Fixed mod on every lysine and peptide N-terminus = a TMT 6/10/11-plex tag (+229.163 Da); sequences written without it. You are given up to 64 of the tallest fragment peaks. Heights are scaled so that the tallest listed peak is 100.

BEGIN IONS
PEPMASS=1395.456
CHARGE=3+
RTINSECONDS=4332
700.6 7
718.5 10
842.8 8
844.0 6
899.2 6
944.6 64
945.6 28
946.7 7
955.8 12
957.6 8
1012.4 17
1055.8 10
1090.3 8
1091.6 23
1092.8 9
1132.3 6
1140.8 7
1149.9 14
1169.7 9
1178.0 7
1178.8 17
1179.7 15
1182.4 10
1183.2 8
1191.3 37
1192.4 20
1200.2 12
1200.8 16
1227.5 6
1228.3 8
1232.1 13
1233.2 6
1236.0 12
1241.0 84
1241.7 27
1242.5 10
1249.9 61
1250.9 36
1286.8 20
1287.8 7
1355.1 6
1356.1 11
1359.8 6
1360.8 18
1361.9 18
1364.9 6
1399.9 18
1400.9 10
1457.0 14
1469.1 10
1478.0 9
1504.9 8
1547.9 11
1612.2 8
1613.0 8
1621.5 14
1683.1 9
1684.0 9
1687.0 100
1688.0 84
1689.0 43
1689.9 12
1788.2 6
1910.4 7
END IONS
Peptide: IKQESNQIGPEGGILSSTTVPLVQASFPEGALTK (prob. 0.99)
Chemical formula: C178[13C]12H314N43[15N]3O58; Calculated monoisotopic mass: 4183.3349 Da; Backbone bonds with an ion: 17 of 33; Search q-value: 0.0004; Source protein: Ankyrin-3 (ANK3, Q12955); Position in protein: 1140-1173; Species: Homo sapiens; Measured neutral mass: 4183.346 Da; Order taken from the database: I1-E4, S5-Q7, P10-E11, S17-T18, P21-L22, V23-A25, P28-E29, G30-K34
Ions assigned: y14 at 1687.0, b20-H2O^2 at 1241.0, y14 M+1 at 1688.0, y7 at 944.6, b20^2 at 1249.9, b19-H2O^2 at 1191.3, y7 M+1 at 945.6, y8 at 1091.6, b7 at 1286.8, y11-NH3 at 1360.8, b8 at 1399.9, y11-NH3 M+1 at 1361.9, b15^2 at 1012.4, y9 at 1178.8, y9 M+1 at 1179.7, b9 at 1457.0, b18^2 at 1149.9, b14^2 at 955.8, b19^2 at 1200.2, b16^2 at 1055.8, y5 at 718.5, b8 M+1 at 1400.9, b11 at 1683.1, b11 M+1 at 1684.0, y8 M+1 at 1092.8, b4 at 957.6, y28-H2O^2 at 1504.9, b17-H2O^2 at 1090.3, b7 M+1 at 1287.8, b13^2 at 899.2, y11-H2O at 1359.8, b22^2 at 1355.1, y25^2 at 1364.9

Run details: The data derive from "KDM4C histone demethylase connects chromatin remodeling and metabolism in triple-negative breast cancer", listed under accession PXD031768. This sample is of Homo sapiens origin. Recorded for this sample: extract: KDM4C chromatin immunoprecipitation (RIME). The proteins underwent trypsin digestion. Tandem mass spectra were obtained on LTQ Orbitrap Velos by means of CID fragmentation. Fragments were measured at unit resolution, so match them within 0.5 m/z.